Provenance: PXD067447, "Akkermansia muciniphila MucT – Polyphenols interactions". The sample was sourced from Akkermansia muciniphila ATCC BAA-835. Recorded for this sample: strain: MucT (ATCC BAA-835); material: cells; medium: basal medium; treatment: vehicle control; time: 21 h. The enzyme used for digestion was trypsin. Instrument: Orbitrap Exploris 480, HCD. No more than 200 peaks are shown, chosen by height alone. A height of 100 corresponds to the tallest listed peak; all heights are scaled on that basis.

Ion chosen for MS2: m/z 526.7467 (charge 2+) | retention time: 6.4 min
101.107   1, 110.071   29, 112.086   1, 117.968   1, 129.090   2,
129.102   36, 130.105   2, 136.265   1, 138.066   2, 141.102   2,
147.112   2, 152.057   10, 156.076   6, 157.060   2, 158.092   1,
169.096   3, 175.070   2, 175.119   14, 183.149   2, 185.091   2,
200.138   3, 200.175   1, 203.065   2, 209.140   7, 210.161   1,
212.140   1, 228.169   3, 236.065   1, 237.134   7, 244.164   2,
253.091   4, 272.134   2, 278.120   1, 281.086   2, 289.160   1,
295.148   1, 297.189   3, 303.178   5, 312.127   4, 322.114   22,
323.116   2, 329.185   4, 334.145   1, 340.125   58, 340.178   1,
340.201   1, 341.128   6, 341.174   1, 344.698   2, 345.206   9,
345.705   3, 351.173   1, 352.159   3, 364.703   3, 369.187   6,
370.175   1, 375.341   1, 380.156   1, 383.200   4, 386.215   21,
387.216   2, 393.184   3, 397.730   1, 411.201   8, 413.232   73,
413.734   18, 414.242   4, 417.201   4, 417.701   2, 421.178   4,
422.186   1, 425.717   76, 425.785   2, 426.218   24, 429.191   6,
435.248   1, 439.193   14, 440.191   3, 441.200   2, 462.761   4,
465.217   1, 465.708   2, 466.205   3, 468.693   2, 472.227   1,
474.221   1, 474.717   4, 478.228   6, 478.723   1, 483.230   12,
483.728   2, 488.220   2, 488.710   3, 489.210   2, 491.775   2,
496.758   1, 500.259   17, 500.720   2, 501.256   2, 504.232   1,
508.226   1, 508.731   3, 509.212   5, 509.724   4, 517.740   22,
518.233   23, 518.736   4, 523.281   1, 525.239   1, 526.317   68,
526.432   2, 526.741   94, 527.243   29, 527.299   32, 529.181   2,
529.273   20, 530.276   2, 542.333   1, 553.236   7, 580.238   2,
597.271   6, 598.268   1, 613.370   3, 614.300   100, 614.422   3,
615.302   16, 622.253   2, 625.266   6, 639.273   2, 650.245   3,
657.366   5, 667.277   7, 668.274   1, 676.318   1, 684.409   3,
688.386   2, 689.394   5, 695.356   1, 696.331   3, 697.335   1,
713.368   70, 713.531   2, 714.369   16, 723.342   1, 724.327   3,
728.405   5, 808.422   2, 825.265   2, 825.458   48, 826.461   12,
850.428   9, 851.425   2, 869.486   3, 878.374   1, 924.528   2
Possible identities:
  SDHVNNPNR (99%)
Chemical formula: C41H65N17O16 | Precursor error: -0.6 ppm | Bond coverage: 8 of 8 | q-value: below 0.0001 | Organism: Akkermansia muciniphila | Observed mass: 1051.479 Da
Annotation: 110.071 is immonium H, 112.086 is immonium R-NH3, 158.092 is y1-NH3, 175.070 is a2, 175.119 is y1, 203.065 is b2, 209.140 is internal HV-CO, 237.134 is internal HV, 253.091 is internal DH, 272.134 is y2-NH3, 289.160 is y2, 312.127 is a3, 322.114 is b3-H2O, 323.116 is b3-H2O iso1, 334.145 is b6++, 340.125 is b3, 341.128 is b3 iso1, 352.159 is internal DHV, 369.187 is y3-NH3, 386.215 is y3, 387.216 is y3 iso1, 411.201 is a4, 417.201 is y7-NH3++, 417.701 is y7-NH3++ iso1, 421.178 is b4-H2O, 422.186 is b4-H2O iso1, 425.717 is y7++, 426.218 is y7++ iso1, 439.193 is b4, 440.191 is internal NNPN, 465.217 is internal HVNN, 466.205 is internal DHVN, 474.221 is y8-H2O++, 474.717 is y8-NH3++, 483.230 is y8++, 483.728 is y8++ iso1, 500.259 is y4, 517.740 is parent-H2O++, 518.233 is parent-NH3++, 518.736 is parent-NH3++ iso1, 525.239 is a5, 553.236 is b5, 597.271 is y5-NH3, 614.300 is y5, 615.302 is y5 iso1, 667.277 is b6, 713.368 is y6, 714.369 is y6 iso1, 850.428 is y7, 851.425 is y7 iso1, 878.374 is b8
Probable co-eluting peptide: KVPAKPEQR (2+), giving 228.169 is b2, 303.178 is y2, 529.273 is y4, 657.366 is y5, 728.405 is y6, 825.458 is y7, 924.528 is y8